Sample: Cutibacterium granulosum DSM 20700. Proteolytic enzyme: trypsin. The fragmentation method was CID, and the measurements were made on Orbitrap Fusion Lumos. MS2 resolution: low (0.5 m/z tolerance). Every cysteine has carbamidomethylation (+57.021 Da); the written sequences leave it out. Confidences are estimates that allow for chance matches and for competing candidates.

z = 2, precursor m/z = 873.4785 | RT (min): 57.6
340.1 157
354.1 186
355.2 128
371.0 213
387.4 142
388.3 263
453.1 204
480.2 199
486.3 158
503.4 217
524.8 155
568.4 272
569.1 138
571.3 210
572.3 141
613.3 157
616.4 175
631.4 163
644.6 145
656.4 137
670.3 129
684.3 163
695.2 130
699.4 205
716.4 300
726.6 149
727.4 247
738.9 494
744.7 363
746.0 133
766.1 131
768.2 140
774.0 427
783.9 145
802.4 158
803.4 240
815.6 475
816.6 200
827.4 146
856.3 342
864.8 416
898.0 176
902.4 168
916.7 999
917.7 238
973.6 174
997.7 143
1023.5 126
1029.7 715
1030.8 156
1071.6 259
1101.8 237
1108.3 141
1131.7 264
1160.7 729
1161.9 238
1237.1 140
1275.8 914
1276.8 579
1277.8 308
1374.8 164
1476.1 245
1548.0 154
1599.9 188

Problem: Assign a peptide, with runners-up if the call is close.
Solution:
- AQATVDMLTAQIDKLK	confident, 99%

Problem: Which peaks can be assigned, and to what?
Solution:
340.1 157 unknown
354.1 186 b4-H2O
355.2 128 unknown
371.0 213 unknown
387.4 142 unknown
388.3 263 y3
453.1 204 unknown
480.2 199 unknown
486.3 158 y4-NH3
503.4 217 y4
524.8 155 unknown
568.4 272 b6-H2O
569.1 138 unknown
571.3 210 unknown
572.3 141 unknown
613.3 157 unknown
616.4 175 y5
631.4 163 unknown
644.6 145 unknown
656.4 137 unknown
670.3 129 unknown
684.3 163 unknown
695.2 130 unknown
699.4 205 b7-H2O
716.4 300 unknown
726.6 149 y6-H2O
727.4 247 y6-NH3
738.9 494 y13²⁺
744.7 363 y6
746.0 133 unknown
766.1 131 unknown
768.2 140 unknown
774.0 427 y14²⁺
783.9 145 unknown
802.4 158 unknown
803.4 240 unknown
815.6 475 y7
816.6 200 y7 13C
827.4 146 unknown
856.3 342 unknown
864.8 416 p-H2O²⁺
898.0 176 unknown
902.4 168 unknown
916.7 999 y8
917.7 238 y8 13C
973.6 174 unknown
997.7 143 unknown
1023.5 126 unknown
1029.7 715 y9
1030.8 156 y9 13C
1071.6 259 unknown
1101.8 237 unknown
1108.3 141 unknown
1131.7 264 unknown
1160.7 729 y10
1161.9 238 unknown
1237.1 140 unknown
1275.8 914 y11
1276.8 579 y11 13C
1277.8 308 unknown
1374.8 164 y12
1476.1 245 unknown
1548.0 154 unknown
1599.9 188 b15

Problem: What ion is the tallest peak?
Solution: At m/z 916.7: y8, corresponding to the last 8 residues (TAQIDKLK), charge 1+.

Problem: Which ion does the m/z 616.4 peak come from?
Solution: The peak at m/z 616.4 is assigned to y5, which represents the last 5 residues (IDKLK), charge 1+.

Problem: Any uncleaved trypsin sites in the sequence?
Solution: 1, located after K14.

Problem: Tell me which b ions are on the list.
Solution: b15.